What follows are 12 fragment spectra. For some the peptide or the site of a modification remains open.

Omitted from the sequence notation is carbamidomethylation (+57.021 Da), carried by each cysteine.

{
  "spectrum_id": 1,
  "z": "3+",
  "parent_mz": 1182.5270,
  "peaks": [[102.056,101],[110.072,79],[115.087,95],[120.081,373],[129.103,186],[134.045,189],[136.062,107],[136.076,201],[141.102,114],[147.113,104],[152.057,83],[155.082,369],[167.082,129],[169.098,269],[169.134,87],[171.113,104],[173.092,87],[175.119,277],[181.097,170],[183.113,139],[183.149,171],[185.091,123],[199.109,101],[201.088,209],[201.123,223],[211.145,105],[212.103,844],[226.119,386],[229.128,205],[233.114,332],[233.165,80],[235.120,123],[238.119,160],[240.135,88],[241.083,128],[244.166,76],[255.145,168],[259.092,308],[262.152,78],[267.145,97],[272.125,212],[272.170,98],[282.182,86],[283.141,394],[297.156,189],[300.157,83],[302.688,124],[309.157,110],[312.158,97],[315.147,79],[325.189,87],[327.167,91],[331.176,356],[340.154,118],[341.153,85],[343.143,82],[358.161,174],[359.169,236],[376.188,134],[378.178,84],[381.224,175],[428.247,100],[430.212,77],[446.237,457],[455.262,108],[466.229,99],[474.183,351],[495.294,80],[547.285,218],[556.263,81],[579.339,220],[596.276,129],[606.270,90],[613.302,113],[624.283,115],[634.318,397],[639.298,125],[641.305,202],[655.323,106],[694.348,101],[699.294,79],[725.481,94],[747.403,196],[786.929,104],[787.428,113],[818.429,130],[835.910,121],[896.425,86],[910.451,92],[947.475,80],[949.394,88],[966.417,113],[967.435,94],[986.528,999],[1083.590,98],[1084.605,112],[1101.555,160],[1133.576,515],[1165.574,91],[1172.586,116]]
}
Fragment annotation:
120.081,Imm-F
136.076,Imm-Y
175.119,y1
233.165,a2
240.135,internal-PAA
262.152,y2
272.125,internal-PSS
282.182,internal-API
309.157,internal-PQT-H2O
327.167,internal-PQT
331.176,y3-H2O
376.188,b3
446.237,y4
474.183,internal-PSSSD
547.285,y5
634.318,y6
747.403,y7
986.528,y10
1101.555,y11
1172.586,y12
Top hit: LFDYSDDAPIPSSSDPQTS(+79.97)PTAADPAALSTPSSR via the M+1 peak, 30%; alternatively LFDYS(+79.97)DDAPIPSSSDPQTSPTAADPAALSTPSSR via the M+1 peak, 20%; alternatively LFDY(+79.97)SDDAPIPSSSDPQTSPTAADPAALSTPSSR via the M+1 peak, 10%; alternatively LFDYSDDAPIPSSSDPQT(+79.97)SPTAADPAALSTPSSR via the M+1 peak, 10%
The site of the modification is ambiguous.

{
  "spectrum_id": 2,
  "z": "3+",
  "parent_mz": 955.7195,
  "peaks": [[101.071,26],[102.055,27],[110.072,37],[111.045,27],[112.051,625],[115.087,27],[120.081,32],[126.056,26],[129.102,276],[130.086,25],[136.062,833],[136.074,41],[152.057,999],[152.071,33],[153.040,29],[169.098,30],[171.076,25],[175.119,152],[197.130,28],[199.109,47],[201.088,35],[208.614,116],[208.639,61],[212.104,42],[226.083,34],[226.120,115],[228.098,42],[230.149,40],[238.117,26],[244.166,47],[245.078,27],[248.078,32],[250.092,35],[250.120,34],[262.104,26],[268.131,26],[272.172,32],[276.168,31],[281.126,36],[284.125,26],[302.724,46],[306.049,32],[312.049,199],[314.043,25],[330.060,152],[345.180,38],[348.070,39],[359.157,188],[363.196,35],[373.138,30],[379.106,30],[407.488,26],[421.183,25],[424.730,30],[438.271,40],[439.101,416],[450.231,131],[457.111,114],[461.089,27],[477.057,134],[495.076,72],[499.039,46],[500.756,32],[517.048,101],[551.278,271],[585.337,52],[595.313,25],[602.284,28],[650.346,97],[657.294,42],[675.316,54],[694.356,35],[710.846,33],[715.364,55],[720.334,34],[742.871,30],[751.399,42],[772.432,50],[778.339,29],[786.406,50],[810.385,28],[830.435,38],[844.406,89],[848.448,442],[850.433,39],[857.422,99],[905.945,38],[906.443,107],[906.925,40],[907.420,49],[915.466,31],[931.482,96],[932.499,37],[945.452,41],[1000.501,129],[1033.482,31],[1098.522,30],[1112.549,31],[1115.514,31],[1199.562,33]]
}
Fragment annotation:
102.055,Imm-E
175.119,y1
230.149,b2
276.168,y2
345.180,b3
363.196,y3
424.730,y8++
450.231,y4
551.278,y5
602.284,b6
650.346,y6
715.364,b7
751.399,y7
830.435,y8-H2O
844.406,b8
848.448,y8
931.482,y9-H3PO4
945.452,b9
1115.514,b11-H3PO4
Top hit: TKDGAEIETST(+79.97)PGGS(+79.97)GTST(+79.97)PTVTSSTR, 45%; alternatively TKDGAEIETS(+79.97)TPGGS(+79.97)GTST(+79.97)PTVTSSTR, 25%; alternatively TKDGAEIETS(+79.97)T(+79.97)PGGSGTST(+79.97)PTVTSSTR, 15%; alternatively TKDGAEIETST(+79.97)PGGS(+79.97)GTS(+79.97)TPTVTSSTR, 5%
The site of the modification is ambiguous.

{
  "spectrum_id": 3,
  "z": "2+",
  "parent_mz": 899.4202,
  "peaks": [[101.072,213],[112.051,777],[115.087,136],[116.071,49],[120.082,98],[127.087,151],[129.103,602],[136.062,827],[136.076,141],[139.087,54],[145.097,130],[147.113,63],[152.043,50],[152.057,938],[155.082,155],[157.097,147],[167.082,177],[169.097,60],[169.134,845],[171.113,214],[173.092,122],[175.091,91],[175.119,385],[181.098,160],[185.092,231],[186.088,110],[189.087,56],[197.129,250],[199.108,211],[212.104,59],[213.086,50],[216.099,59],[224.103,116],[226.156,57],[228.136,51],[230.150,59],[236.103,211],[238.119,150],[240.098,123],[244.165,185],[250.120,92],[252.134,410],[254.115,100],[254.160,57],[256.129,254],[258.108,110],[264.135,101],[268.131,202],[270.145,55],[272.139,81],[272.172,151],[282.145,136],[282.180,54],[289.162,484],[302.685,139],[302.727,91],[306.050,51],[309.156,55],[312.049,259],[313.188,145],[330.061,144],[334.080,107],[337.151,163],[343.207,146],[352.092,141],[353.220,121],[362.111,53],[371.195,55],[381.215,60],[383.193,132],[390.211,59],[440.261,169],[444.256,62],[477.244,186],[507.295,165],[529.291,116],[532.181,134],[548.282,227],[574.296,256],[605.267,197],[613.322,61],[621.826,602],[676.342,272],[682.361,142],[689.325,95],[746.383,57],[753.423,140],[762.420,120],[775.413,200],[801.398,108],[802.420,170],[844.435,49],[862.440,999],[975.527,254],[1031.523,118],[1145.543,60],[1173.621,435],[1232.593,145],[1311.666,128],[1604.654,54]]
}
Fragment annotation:
101.072,Imm-Q
145.097,a2
155.082,b2-H2O
173.092,b2
175.119,y1
256.129,b3-H2O
272.139,y2-NH3
289.162,y2
334.080,internal-PSS(+79.97)-H2O
352.092,internal-PSS(+79.97)
371.195,b4
390.211,y3
477.244,y4
548.282,y5
621.826,y12-H3PO4++
676.342,y6
775.413,y7
844.435,y8-H2O
862.440,y8
975.527,y9
1173.621,y11
Top hit: ATTPSS(+79.97)PTISVQASTNR, 85%; alternatively ATTPS(+79.97)SPTISVQASTNR, 5%
The site of the modification is ambiguous.
Termini: one end was not made by the enzyme

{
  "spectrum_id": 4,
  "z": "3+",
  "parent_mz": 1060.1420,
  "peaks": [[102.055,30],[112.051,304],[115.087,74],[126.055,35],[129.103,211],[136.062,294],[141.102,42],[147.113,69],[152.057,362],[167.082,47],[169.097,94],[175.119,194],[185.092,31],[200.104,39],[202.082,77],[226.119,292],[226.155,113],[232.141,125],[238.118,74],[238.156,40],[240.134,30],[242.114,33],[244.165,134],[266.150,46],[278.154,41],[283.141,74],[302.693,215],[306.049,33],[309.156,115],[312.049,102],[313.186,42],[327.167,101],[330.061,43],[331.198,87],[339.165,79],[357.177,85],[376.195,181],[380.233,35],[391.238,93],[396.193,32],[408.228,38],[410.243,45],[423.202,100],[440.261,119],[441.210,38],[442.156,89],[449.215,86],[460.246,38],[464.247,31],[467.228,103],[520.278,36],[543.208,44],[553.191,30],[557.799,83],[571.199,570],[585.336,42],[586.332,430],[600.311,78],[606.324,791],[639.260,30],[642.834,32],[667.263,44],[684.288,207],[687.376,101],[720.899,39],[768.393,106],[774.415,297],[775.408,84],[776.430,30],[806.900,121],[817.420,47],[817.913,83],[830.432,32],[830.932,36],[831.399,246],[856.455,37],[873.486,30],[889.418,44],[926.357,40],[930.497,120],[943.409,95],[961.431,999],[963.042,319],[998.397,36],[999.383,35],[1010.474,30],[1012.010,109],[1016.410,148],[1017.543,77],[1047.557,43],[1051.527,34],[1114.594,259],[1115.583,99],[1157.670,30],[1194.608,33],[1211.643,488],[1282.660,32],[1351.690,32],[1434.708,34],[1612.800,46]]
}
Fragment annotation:
175.119,y1
200.104,internal-GAA
202.082,b2
232.141,y2
240.134,internal-AAP
242.114,internal-PSG
266.150,internal-APP
309.156,internal-TPQ-H2O
327.167,internal-TPQ
339.165,internal-PPSG
357.177,internal-TSAP
376.195,y4
543.208,b6-H3PO4
557.799,y12++
586.332,y6
606.324,y13++
687.376,y7
774.415,y8
856.455,y9-NH3
873.486,y9
930.497,y10
1012.010,y22-NH3++
1017.543,y11
1114.594,y12
1194.608,y13-NH3
1211.643,y13
1282.660,y14
1351.690,y15-H2O
Top hit: SNT(+79.97)NGSSNGAAPAN(+0.98)GTPQTSAPPSGVSTPIGSGR via the M+1 peak, 40%; alternatively SNT(+79.97)NGSSN(+0.98)GAAPANGTPQTSAPPSGVSTPIGSGR via the M+1 peak, 35%; alternatively SNT(+79.97)N(+0.98)GSSNGAAPANGTPQTSAPPSGVSTPIGSGR via the M+1 peak, 10%

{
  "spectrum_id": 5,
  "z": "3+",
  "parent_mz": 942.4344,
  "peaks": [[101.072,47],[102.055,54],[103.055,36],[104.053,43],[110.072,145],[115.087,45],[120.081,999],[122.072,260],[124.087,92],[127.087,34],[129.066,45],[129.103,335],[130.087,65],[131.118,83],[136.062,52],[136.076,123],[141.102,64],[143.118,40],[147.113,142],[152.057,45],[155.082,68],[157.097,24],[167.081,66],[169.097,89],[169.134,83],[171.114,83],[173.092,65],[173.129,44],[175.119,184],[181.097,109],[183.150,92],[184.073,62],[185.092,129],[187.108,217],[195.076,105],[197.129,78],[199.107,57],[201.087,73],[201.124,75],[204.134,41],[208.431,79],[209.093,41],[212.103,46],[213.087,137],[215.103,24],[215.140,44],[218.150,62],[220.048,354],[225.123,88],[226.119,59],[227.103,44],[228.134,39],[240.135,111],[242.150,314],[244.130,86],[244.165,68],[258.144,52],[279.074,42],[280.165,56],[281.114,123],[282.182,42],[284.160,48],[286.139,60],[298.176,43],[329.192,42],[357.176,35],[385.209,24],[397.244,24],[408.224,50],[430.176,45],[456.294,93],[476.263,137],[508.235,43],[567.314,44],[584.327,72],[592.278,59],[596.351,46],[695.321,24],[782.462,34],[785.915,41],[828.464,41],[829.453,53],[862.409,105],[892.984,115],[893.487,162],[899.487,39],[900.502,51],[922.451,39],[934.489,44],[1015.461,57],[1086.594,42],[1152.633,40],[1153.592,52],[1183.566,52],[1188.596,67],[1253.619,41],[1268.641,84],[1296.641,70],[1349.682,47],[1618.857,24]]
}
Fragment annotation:
110.072,Imm-H
120.081,Imm-F
169.097,b2-H2O
175.119,y1
187.108,b2
240.135,internal-ASV-H2O
258.144,internal-ASV
282.182,internal-PAL
456.294,y4
508.235,b9++
592.278,b11++
596.351,y6-H3PO4
782.462,y8-H3PO4
1015.461,b9
1152.633,y12-H3PO4
1268.641,a12
1296.641,b12
Top hit: SVHDRDSAFPALPT(+79.97)PTTASVAS(+79.97)PLAR via the M+1 peak, 30%; alternatively SVHDRDSAFPALPTPTTAS(+79.97)VAS(+79.97)PLAR via the M+1 peak, 10%; alternatively SVHDRDSAFPALPT(+79.97)PTTAS(+79.97)VASPLAR via the M+1 peak, 10%
The site of the modification is ambiguous.

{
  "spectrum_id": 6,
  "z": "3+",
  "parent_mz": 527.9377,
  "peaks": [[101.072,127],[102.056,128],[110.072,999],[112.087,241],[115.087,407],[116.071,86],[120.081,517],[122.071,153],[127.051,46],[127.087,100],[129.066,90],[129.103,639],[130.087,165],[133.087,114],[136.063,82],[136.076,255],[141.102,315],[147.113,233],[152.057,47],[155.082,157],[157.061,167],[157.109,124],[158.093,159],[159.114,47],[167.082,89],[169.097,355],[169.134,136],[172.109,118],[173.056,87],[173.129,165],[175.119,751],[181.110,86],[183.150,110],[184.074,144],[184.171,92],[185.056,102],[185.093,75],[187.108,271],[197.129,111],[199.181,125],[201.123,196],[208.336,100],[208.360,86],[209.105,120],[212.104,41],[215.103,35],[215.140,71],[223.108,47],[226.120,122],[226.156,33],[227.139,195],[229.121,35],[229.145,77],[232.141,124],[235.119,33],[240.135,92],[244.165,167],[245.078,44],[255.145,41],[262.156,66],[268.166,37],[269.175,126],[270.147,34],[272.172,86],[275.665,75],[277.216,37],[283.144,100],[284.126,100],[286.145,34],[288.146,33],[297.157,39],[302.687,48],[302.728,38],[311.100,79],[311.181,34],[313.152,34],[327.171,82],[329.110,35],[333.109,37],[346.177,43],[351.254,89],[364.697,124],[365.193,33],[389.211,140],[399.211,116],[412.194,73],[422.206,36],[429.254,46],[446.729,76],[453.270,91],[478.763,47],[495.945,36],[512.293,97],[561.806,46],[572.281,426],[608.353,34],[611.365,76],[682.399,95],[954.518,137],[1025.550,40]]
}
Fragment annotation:
101.072,Imm-Q
110.072,Imm-H
112.087,Imm-R-NH3
157.109,y1-H2O
158.093,y1-NH3
173.056,b2
175.119,y1
226.120,internal-PAG
262.156,y2
313.152,internal-PAGS
329.110,b4-H2O
399.211,y3
512.293,y4
561.806,y11++
611.365,y5
682.399,y6
954.518,y9
1025.550,y10
Top hit: GDSSLPAGSQAVIHSR, 99%
Termini: one end was not made by the enzyme

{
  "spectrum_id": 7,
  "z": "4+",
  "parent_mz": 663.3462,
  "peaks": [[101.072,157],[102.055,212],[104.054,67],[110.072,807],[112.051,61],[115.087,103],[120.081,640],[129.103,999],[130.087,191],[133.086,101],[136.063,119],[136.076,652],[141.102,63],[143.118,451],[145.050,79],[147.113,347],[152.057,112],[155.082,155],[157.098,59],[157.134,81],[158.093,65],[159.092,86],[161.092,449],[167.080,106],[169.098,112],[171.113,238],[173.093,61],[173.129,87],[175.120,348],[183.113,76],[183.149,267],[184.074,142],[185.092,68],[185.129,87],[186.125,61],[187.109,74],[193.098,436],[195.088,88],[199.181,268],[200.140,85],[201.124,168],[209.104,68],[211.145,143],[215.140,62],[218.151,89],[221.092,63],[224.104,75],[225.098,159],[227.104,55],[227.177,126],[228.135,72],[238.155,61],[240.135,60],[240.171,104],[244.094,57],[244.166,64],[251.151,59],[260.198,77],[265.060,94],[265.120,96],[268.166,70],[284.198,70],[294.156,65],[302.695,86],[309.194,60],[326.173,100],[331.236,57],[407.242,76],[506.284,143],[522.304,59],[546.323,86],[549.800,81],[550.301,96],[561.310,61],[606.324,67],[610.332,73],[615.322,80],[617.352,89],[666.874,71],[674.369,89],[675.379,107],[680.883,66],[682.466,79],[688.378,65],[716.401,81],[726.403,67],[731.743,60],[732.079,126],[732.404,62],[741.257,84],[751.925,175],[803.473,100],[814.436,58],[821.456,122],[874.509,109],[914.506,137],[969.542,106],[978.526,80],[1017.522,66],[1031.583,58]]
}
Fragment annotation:
101.072,Imm-Q
102.055,Imm-E
110.072,Imm-H
143.118,a2
161.092,y2
171.113,b2
284.198,b3
680.883,b13++
716.401,b14++
751.925,b15++
814.436,b8
914.506,b18++
969.542,b19-H2O++
978.526,b19++
Top hit: GLLSDKAEKPALHAAPLDQVS(+79.97)PGIAA via the M+1 peak, 85%

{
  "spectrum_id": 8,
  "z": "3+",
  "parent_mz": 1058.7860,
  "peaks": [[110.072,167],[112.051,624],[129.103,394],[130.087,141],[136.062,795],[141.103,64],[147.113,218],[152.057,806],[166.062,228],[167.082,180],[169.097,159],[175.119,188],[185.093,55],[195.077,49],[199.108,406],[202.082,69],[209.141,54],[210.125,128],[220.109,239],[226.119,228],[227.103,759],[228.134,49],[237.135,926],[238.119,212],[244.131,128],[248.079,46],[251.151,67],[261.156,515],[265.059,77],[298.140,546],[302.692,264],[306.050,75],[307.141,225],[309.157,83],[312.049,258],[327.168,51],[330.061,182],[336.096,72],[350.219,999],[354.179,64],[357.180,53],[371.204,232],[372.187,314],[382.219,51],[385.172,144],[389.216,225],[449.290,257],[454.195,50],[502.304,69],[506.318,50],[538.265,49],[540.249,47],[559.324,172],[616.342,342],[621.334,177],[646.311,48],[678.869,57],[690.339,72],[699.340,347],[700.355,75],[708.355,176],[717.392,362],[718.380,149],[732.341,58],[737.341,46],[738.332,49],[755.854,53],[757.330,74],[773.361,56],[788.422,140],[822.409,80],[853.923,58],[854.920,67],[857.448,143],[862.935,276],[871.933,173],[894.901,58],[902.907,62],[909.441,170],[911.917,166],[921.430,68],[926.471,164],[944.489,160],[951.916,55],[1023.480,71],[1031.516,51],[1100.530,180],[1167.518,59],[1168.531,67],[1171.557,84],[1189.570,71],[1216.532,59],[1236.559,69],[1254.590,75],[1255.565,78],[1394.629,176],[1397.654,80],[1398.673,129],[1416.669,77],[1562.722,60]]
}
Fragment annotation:
110.072,Imm-H
129.103,y1-H2O
130.087,y1-NH3
147.113,y1
209.141,a2
228.134,internal-GGI
237.135,b2
244.131,y2-NH3
261.156,y2
298.140,internal-APE
336.096,internal-AS(+79.97)P
350.219,b3
371.204,y3-H2O
372.187,y3-NH3
385.172,internal-PEAS
389.216,y3
449.290,b4
502.304,y4
506.318,b5
559.324,y5
616.342,y6
621.334,b6
700.355,y7-NH3
708.355,b7
717.392,y7
757.330,y15++
788.422,y8
822.409,b8
857.448,y9-H3PO4
894.901,b19-H3PO4++
909.441,b9
944.489,y10-H3PO4
1023.480,b10
1031.516,y11-H3PO4
1167.518,b12
1168.531,b12 iso1
1189.570,y13-H3PO4
1216.532,y12
1236.559,b13-H2O
1254.590,b13
1394.629,b15-H3PO4
1562.722,b17-H3PO4
Top hit: VHLVGDSNSNSGSAS(+79.97)PAPEASSSS(+79.97)ATGGIQNK via the M+1 peak, 50%; alternatively VHLVGDSNSNSGSAS(+79.97)PAPEASSS(+79.97)SATGGIQNK via the M+1 peak, 15%; alternatively VHLVGDSNSNSGS(+79.97)ASPAPEASSSS(+79.97)ATGGIQNK via the M+1 peak, 5%; alternatively VHLVGDSNSNSGSAS(+79.97)PAPEASS(+79.97)SSATGGIQNK via the M+1 peak, 5%
The site of the modification is ambiguous.

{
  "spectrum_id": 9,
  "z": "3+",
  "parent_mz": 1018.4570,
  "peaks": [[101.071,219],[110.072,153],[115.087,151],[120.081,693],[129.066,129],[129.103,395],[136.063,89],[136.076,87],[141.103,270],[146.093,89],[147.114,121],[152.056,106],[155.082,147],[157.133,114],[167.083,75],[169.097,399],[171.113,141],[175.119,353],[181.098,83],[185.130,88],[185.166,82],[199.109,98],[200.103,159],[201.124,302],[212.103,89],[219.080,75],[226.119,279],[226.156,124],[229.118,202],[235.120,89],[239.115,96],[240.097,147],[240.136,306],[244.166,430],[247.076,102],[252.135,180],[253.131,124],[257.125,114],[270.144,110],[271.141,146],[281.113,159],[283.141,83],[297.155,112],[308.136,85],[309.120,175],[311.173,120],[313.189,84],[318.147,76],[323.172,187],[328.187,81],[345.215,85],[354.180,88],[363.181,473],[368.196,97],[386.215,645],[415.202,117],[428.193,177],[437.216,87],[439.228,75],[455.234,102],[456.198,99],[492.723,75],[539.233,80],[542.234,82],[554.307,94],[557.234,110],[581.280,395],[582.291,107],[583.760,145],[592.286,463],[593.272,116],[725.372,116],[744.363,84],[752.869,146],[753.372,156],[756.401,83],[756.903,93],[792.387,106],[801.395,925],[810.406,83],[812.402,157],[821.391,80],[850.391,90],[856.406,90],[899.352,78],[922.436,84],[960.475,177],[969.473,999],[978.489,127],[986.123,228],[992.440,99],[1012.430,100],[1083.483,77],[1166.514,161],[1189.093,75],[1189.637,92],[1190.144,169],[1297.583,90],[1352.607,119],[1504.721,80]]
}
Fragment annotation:
101.071,Imm-Q
110.072,Imm-H
136.076,Imm-Y
175.119,y1
212.103,internal-GGP
219.080,b2
226.119,internal-PGA
252.135,internal-PPG
270.144,internal-ATP
271.141,internal-GNV
283.141,internal-GPQ
323.172,internal-APPG
354.180,internal-PQQ
363.181,y8-H3PO4++
386.215,y4
437.216,internal-PPGAGG
455.234,y5-H3PO4
542.234,b10++
554.307,y6-H3PO4
583.760,y11++
725.372,y8-H3PO4
752.869,y17-H3PO4++
753.372,y17-H3PO4++ iso1
801.395,y18-H3PO4++
812.402,y9-H3PO4
850.391,y18++
899.352,b8
1012.430,b9
1083.483,b10
1166.514,y11
1352.607,b13
1504.721,y17-H3PO4
Top hit: MSADHYHGIATPAPPGAGGPQQSGNVS(+79.97)PGGR via the M+2 peak, 75%

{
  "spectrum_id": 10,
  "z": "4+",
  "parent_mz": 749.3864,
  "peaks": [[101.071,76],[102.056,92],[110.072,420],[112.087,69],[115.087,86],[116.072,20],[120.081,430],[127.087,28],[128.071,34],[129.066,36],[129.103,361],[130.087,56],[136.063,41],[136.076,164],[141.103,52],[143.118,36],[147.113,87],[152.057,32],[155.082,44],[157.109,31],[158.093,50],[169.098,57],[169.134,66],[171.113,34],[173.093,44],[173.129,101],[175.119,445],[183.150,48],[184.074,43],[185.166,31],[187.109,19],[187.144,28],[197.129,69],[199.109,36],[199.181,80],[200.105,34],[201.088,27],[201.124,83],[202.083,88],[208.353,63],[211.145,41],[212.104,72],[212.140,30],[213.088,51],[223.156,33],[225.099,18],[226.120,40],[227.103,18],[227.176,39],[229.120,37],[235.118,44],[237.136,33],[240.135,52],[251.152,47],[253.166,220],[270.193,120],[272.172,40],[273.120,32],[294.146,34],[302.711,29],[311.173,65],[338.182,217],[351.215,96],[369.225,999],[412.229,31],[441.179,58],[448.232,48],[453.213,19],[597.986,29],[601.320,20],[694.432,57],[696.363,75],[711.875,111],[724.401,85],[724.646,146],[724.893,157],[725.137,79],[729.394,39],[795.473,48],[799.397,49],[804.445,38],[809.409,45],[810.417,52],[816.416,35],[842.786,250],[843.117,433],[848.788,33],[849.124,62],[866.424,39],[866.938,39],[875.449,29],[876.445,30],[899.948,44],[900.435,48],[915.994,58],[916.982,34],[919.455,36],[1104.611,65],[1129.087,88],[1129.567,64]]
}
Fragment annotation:
102.056,Imm-E
112.087,Imm-R-NH3
127.087,b2-NH3++
136.076,Imm-Y
157.109,y1-H2O
158.093,y1-NH3
175.119,y1
253.166,b2-NH3
270.193,b2
272.172,y2
351.215,y3-H2O
369.225,y3
441.179,internal-PPMD
694.432,b6
724.401,precursor-H3PO4++++
724.646,precursor-H3PO4++++ iso1
724.893,precursor-H3PO4++++ iso2
795.473,b7
875.449,b23+++
1104.611,b10
Top hit: LRPVVETPPDY(+79.97)IARPGSVRPPMDPPR via the M+2 peak, 60%; alternatively LRPVVETPPDYIARPGS(+79.97)VRPPMDPPR via the M+2 peak, 30%
The site of the modification is ambiguous.

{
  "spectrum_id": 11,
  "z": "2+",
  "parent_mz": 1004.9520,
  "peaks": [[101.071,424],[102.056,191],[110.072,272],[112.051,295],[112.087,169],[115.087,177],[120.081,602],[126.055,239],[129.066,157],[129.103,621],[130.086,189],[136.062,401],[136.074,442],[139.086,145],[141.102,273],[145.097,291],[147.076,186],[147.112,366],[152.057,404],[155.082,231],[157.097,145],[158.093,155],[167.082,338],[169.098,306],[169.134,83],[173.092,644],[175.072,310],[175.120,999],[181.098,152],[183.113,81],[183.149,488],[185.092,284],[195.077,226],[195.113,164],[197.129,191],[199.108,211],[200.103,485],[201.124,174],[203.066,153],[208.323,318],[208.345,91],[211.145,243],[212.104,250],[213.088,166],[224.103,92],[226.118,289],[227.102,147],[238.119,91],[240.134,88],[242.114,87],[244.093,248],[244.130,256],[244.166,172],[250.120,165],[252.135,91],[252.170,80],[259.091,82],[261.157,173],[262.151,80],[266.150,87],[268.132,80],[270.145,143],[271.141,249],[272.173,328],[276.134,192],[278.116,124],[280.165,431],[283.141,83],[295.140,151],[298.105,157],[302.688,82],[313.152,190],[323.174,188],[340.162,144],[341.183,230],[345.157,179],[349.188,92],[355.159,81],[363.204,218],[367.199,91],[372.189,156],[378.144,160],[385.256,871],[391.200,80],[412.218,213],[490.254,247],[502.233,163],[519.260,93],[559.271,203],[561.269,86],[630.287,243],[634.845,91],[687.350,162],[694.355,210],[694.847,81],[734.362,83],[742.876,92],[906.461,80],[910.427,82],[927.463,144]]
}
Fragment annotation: none
Top hit: no peptide assigned

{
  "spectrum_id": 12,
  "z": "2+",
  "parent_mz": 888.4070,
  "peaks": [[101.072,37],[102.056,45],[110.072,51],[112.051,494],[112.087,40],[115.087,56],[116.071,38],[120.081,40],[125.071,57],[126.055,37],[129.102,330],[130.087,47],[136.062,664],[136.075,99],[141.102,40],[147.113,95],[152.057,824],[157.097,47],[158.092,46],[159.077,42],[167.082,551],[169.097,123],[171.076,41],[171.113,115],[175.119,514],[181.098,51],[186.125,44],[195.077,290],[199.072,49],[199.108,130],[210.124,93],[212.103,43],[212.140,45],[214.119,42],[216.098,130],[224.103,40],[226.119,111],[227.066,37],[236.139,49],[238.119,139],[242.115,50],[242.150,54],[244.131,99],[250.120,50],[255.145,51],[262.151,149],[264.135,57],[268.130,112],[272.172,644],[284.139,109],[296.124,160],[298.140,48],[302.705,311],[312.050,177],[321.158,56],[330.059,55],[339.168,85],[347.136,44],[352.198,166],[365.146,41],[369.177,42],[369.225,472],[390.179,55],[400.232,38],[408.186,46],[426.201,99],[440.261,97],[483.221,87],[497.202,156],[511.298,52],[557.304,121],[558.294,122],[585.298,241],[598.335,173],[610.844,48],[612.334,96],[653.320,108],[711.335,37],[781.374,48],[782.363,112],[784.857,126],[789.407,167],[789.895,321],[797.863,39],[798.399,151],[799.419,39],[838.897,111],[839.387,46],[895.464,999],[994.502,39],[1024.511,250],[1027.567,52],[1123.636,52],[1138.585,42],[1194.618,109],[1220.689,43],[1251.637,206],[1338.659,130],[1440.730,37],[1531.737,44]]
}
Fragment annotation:
102.056,Imm-E
112.087,Imm-R-NH3
158.092,y1-NH3
159.077,b2
175.119,y1
238.119,b3-H2O
255.145,y2-NH3
272.172,y2
298.140,internal-EPA
339.168,b4-H3PO4
352.198,y3-NH3
369.225,y3
426.201,b5-H3PO4
440.261,y4
483.221,b6-H3PO4
511.298,y5
598.335,y6
653.320,b8-H3PO4
781.374,y8-NH3
782.363,b9-H3PO4
798.399,y8
895.464,y9
1024.511,y10
1194.618,y12
1251.637,y13
1338.659,y14
Top hit: ASPT(+79.97)SGGLEPAESAAPPR via the M+1 peak, 75%; alternatively AS(+79.97)PTSGGLEPAESAAPPR via the M+1 peak, 20%
The site of the modification is ambiguous.

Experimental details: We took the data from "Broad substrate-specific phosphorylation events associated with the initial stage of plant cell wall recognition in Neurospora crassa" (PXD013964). Sample organism: Neurospora crassa. The proteins were cleaved with trypsin. The data come from Q Exactive.